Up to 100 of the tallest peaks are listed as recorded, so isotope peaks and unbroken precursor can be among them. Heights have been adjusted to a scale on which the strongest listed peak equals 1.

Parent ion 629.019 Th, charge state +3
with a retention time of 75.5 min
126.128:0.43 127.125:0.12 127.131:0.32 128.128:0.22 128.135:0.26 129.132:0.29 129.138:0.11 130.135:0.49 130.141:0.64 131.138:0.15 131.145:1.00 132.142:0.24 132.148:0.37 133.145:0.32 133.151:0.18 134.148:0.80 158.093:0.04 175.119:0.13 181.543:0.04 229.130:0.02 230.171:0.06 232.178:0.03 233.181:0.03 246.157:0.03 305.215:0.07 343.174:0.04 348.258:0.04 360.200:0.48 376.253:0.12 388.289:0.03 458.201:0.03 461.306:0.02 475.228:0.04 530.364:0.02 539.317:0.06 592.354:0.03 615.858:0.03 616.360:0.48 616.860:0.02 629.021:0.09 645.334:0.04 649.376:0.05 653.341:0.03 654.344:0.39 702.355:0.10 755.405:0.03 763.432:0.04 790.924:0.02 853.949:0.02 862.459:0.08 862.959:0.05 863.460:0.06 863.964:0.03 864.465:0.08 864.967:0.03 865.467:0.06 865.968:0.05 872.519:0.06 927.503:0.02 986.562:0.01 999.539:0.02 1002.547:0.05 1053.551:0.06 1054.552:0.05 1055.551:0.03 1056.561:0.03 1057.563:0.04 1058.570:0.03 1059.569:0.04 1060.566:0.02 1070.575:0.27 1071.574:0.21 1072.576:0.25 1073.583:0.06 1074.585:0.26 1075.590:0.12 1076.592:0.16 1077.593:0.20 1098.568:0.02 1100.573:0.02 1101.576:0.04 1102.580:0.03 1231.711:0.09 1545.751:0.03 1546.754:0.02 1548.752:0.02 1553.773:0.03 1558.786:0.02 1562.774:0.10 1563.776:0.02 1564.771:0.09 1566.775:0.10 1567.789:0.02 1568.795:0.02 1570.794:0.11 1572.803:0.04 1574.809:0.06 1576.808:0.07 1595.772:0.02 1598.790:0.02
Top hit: [TMTpro]-AYDPK[TMTpro]GGLDNAR [confident]
Modified residues: a TMTpro tag on the N-terminus and a TMTpro tag on K5
Calculated monoisotopic mass: 1884.0351 Da
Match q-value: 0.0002
Source protein: Glutamine synthetase (Glul, P15105)
Taxon: Mus musculus
Matched peaks: 126.128 reporter, 127.125 reporter, 127.131 reporter, 128.128 reporter, 128.135 reporter, 129.132 reporter, 129.138 reporter, 130.135 reporter, 130.141 reporter, 131.138 reporter, 131.145 reporter, 132.142 reporter, 132.148 reporter, 133.145 reporter, 133.151 reporter, 134.148 reporter, 158.093 y1-NH3, 175.119 y1, 229.130 y2-NH3, 246.157 y2, 305.215 intact tag, 343.174 y3-NH3, 348.258 a1, 360.200 y3, 376.253 b1, 458.201 y4-NH3, 475.228 y4, 530.364 internal-PK[TMTpro], 539.317 b2, 592.354 b5²⁺, 616.360 y9²⁺, 616.860 y9²⁺ iso1, 629.021 parent³⁺, 645.334 y6, 649.376 b7²⁺, 654.344 b3, 702.355 y7, 755.405 y11²⁺, 763.432 b9²⁺, 872.519 internal-PK[TMTpro]GGLD, 1231.711 y9

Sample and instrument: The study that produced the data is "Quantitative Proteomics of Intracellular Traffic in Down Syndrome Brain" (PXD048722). Sample: Mus musculus. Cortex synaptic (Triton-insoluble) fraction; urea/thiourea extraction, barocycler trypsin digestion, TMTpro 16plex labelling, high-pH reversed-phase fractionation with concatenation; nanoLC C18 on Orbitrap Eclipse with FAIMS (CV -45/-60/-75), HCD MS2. Conditions of this sample: strain: Ts65Dn x B6C3F1 offspring; material: cerebral cortex synaptic fraction; extract: Triton-insoluble synaptic fraction. Peptides were generated by digestion with trypsin.